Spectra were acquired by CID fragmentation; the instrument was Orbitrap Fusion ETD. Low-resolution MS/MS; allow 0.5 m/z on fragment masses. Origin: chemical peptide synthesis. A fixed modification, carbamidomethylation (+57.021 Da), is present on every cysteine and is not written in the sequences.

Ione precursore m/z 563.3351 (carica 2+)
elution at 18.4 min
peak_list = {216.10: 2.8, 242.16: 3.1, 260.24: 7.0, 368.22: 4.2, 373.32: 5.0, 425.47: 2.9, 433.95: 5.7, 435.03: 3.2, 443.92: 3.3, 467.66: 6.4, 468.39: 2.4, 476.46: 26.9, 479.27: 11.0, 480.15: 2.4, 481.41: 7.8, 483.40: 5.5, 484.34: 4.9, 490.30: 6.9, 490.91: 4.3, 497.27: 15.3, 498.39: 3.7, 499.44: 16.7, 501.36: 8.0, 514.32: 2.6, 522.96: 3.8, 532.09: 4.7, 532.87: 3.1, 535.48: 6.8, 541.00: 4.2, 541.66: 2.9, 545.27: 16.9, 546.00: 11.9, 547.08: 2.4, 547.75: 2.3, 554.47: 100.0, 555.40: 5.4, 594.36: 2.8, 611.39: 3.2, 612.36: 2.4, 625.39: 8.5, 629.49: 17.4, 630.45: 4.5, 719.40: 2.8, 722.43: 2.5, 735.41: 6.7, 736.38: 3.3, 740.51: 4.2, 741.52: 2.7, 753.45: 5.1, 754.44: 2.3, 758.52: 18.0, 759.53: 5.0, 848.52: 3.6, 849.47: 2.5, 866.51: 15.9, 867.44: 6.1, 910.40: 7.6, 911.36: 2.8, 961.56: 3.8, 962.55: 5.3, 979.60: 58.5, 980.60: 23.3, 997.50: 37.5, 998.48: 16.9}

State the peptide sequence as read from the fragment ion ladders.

Precursor m/z 563.3351, charge 2+, neutral mass 1124.656 Da.

y series | from C-terminus | start H2O + H+ (19.018):
y2 260.24: +241.22 = a gap that may be K/Q + L/I (this step gives no order)
y3 373.32: +113.08 = L/I
y4 501.36: +128.04 = K/Q
y5 629.49: +128.13 = K/Q
y6 758.52: +129.03 = E
MH+ minus the last y ion: 367.14 = an unread stretch

The b ladder begins at 1.007 (a proton) and is read from the N-terminus:
b 368.22: +367.21 = an unread stretch
b 497.27: +129.05 = E
b 625.39: +128.12 = K/Q
b 753.45: +128.06 = K/Q
b 866.51: +113.06 = L/I
b 979.60: +113.09 = L/I
The whole peptide (MH+ - H2O) lies 128.05 above the last b ion, matching K/Q

Partial sequence: {367.21}E(K/Q)(K/Q)LL(K/Q). Mass does not tell L from I, so L stands for either.

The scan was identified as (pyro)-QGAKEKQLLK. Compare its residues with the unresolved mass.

(pyro)-QGAK weighs 367.186, for the gap of 367.21.
Total: 1124.655 Da calculated, 1124.656 Da from the precursor.

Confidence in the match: 0.99
Interpreted peaks:
y2	260.24
b4	368.22
y3	373.32
b5-18	479.27
y4-18	483.40
b5	497.27
b5 isotope	498.39
y4	501.36
parent-18(2+)	554.47
b6	625.39
y5	629.49
y5 isotope	630.45
b7-18	735.41
y6-18	740.51
b7	753.45
b7 isotope	754.44
y6	758.52
y6 isotope	759.53
b8-18	848.52
b8	866.51
b8 isotope	867.44
b9-18	961.56
b9-17	962.55
b9	979.60
b9 isotope	980.60